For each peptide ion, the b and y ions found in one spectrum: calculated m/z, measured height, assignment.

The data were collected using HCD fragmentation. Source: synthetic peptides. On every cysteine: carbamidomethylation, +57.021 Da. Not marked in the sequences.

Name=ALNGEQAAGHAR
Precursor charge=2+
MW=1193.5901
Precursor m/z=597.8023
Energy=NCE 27
Ion m/z, RA, Ion
505.742, 999, y10 2+
710.369, 430, y7
896.433, 420, y9
582.311, 360, y6
1010.476, 350, y10
511.274, 300, y5
440.236, 260, y4
185.128, 220, b2
562.284, 150, y11 2+
448.720, 140, y9 2+
839.412, 120, y8
246.156, 110, y2
299.171, 110, b3
175.119, 70, y1
383.215, 70, y3
485.235, 60, b5
356.193, 50, b4
949.449, 50, b10
1020.486, 50, b11
684.331, 40, b7
613.294, 30, b6
755.368, 30, b8
420.210, 20, y8 2+
355.688, 10, y7 2+
//

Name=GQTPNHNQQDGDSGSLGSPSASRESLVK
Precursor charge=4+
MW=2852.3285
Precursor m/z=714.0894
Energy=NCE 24
Ion m/z, RA, Ion
856.408, 999, y25 3+
609.328, 780, y12 2+
737.897, 766, y15 2+
890.090, 739, y26 3+
781.413, 684, y16 2+
186.087, 602, b2
924.950, 561, y19 2+
867.437, 547, y18 2+
287.135, 370, b3
665.870, 329, y13 2+
709.386, 329, y14 2+
838.926, 219, y17 2+
646.766, 192, b12 2+
560.742, 164, b10 2+
690.282, 123, b13 2+
503.228, 110, b9 2+
537.301, 110, y10 2+
824.057, 110, y24 3+
877.391, 110, b8
988.980, 82, y20 2+
147.113, 55, y1
580.817, 55, y11 2+
659.656, 55, y20 3+
762.309, 55, b15 2+
786.042, 55, y23 3+
439.199, 41, b8 2+
589.253, 41, b11 2+
718.793, 41, b14 2+
749.333, 41, b7
1073.595, 41, y10
246.181, 27, y2
818.851, 27, b16 2+
1005.450, 27, b9
1120.477, 27, b10
446.297, 14, y4
635.290, 14, b6
1160.627, 14, y11
1217.648, 14, y12
1292.525, 14, b12
//

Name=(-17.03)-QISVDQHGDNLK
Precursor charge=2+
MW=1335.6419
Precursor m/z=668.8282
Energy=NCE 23
Ion m/z, RA, Ion
556.770, 999, y10 2+
546.288, 799, y5
147.113, 679, y1
683.347, 659, y6
374.240, 529, y3
406.206, 500, y7 2+
463.720, 500, y8 2+
926.433, 440, y8
411.224, 350, b4
513.254, 350, y9 2+
1190.544, 340, b11
526.251, 300, b5
312.155, 270, b3
791.368, 250, b7
963.417, 220, b9
1077.460, 220, b10
811.406, 210, y7
260.197, 200, y2
489.267, 120, y4
595.775, 100, b11 2+
539.233, 60, b10 2+
654.309, 60, b6
848.390, 60, b8
342.177, 40, y6 2+
1025.501, 30, y9
225.123, 20, b2
613.312, 20, y11 2+
1112.533, 20, y10
//

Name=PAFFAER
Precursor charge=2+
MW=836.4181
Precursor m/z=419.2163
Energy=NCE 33
Ion m/z, RA, Ion
669.336, 999, y5
740.373, 999, y6
169.097, 509, b2
522.267, 440, y4
175.119, 330, y1
375.199, 170, y3
316.166, 60, b3
304.162, 30, y2
//

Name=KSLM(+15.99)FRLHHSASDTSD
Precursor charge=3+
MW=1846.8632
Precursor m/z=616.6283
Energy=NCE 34
Ion m/z, RA, Ion
221.077, 999, y2
134.045, 697, y1
763.880, 441, b13 2+
583.816, 186, b9 2+
627.332, 139, b10 2+
814.404, 139, b14 2+
662.851, 116, b11 2+
515.287, 93, b8 2+
706.367, 93, b12 2+
1029.566, 93, b8
216.134, 46, b2
322.124, 46, y3
860.391, 46, y15 2+
857.920, 23, b15 2+
//

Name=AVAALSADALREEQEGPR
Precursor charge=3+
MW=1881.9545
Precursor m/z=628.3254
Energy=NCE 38
Ion m/z, RA, Ion
856.932, 999, y16 2+
729.353, 669, y13 2+
592.805, 639, y10 2+
171.113, 549, b2
785.895, 440, y14 2+
821.413, 400, y15 2+
329.193, 380, y3
242.150, 370, b3
685.837, 160, y12 2+
844.380, 140, y7
586.294, 110, y5
175.119, 100, y1
715.337, 100, y6
650.318, 90, y11 2+
313.187, 70, b4
458.236, 60, y4
272.172, 40, y2
557.286, 30, y9 2+
500.744, 20, y8 2+
1000.481, 20, y8
1299.629, 20, y11
906.466, 10, y17 2+
//

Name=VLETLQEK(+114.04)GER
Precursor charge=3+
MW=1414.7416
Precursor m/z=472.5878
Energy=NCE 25
Ion m/z, RA, Ion
602.302, 999, y9 2+
658.844, 639, y10 2+
213.160, 440, b2
732.363, 340, y5
603.321, 330, y4
860.422, 310, y6
537.781, 300, y8 2+
361.183, 280, y3
487.257, 210, y7 2+
175.119, 160, y1
973.506, 110, y7
430.715, 100, y6 2+
1074.554, 70, y8
304.162, 40, y2
813.435, 40, b7
342.202, 30, b3
556.334, 30, b5
366.685, 20, y5 2+
//